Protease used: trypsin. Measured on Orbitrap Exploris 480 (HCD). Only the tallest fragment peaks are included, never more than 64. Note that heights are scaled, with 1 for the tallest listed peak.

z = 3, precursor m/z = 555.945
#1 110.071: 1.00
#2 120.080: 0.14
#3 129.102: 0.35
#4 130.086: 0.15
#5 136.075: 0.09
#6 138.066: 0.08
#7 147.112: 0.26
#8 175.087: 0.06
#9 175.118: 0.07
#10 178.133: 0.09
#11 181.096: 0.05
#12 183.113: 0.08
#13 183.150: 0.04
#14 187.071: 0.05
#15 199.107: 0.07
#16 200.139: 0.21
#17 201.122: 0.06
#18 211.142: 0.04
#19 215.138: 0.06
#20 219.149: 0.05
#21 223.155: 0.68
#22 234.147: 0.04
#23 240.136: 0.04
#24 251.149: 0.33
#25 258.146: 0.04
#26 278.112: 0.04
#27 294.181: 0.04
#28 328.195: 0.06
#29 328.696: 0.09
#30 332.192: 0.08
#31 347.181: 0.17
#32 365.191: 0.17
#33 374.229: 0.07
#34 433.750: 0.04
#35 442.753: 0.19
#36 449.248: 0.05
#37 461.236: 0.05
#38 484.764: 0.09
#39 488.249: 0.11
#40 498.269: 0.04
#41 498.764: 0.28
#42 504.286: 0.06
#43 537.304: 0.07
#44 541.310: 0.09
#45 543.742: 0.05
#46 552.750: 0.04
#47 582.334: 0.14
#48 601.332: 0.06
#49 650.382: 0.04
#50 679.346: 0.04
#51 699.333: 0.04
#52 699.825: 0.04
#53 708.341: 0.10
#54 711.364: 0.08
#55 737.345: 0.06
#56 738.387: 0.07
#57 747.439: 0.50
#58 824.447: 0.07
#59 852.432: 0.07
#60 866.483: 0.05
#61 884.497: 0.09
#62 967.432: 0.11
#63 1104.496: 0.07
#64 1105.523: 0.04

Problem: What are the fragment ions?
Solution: y1 +K = 147.112, y3 +GQ = 332.192, y4 +E = 461.236, y6 +FE = 737.345, y8 +TE = 967.432, y9 +H = 1104.496, y9++ = 552.750, y12++ +PTI = 708.341, b2 +HI = 251.149, b4 +PT = 449.248, y1-H2O = 129.102, y1-NH3 = 130.086, y2-NH3 = 258.146, y9-H2O++ = 543.742, y12-H2O++ = 699.333, y12-NH3++ = 699.825, a2 = 223.155, internal-PT-H2O = 181.096, internal-IP-CO = 183.150, internal-EG = 187.071, internal-PT = 199.107, internal-IP = 211.142, internal-TI = 215.138, immonium H = 110.071, immonium F = 120.080

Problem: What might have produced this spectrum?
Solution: {"HIPTIHTEFEEGQK": "near certain"}
Probable second peptide in the scan: NIHPIYNIK (2+, m/z 556.31): b3 = 365.191, y4 = 537.304, y5 = 650.382, b6 = 738.387, y6 = 747.439, b7 = 852.432, y7 = 884.497